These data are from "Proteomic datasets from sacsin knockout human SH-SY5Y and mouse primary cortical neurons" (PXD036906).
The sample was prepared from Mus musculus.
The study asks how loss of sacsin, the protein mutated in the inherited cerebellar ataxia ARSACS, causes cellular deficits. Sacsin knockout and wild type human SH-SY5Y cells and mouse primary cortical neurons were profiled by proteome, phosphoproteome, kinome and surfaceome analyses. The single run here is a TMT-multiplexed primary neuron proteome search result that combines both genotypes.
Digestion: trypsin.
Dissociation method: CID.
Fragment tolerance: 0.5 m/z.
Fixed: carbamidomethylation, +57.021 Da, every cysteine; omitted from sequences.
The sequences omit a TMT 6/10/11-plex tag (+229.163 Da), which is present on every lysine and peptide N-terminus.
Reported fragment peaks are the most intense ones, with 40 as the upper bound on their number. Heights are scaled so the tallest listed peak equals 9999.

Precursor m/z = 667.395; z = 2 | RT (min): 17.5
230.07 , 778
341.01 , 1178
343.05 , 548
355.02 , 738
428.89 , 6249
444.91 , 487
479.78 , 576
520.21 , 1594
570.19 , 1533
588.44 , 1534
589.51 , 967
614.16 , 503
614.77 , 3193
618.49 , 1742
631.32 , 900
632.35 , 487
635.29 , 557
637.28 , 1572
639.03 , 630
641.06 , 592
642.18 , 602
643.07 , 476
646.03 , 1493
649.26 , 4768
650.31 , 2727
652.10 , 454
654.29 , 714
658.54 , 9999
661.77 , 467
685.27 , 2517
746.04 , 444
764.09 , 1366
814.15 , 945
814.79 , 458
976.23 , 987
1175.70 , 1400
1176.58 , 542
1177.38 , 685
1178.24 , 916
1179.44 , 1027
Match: IARDEGSK
Confidence: very likely
Close rivals: -
Elemental formula: C51[13C]8H102N14[15N]2O18
Intensity explained: 39%
Source protein: ADP/ATP translocase 2 (Slc25a5, P51881)
Residues: 261-268
Species: Mus musculus
Measured neutral mass: 1332.775 Da
Peak labels: 658.54 is precursor-H2O^2, 649.26 is y4, 685.27 is b4, 520.21 is y3, 570.19 is b3, 764.09 is y5, 479.78 is b7^2, 343.05 is b1